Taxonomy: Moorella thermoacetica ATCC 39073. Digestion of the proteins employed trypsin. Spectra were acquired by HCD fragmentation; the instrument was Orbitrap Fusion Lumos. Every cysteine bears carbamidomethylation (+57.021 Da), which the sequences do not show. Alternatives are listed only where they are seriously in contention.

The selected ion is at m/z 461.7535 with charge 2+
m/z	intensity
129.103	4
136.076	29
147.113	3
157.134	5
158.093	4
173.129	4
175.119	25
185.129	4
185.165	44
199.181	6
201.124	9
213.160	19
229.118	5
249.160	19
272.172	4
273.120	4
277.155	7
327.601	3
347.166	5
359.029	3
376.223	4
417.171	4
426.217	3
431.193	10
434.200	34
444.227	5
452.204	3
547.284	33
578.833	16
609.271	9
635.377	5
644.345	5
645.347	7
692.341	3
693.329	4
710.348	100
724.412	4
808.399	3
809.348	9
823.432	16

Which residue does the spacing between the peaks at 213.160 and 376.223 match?
They sit 163.063 apart, and that matches tyrosine (Y) (residue mass 163.063).

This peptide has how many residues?
Peptide length = 8 residues.

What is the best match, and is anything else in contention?
VLYLSGDR
P(correct): 99%
Could also be: none found

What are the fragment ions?
imm(Y) 136.076, y1-NH3 158.093, int. LS-CO 173.129, y1 175.119, a2 185.165, int. LS 201.124, b2 213.160, int. LY-CO 249.160, y2-NH3 273.120, int. LY 277.155, y3 347.166, b3 376.223, y4-NH3 417.171, y4 434.200, y5 547.284, y6-H2O 692.341, y6 710.348, y7 823.432

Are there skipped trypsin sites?
The peptide contains none.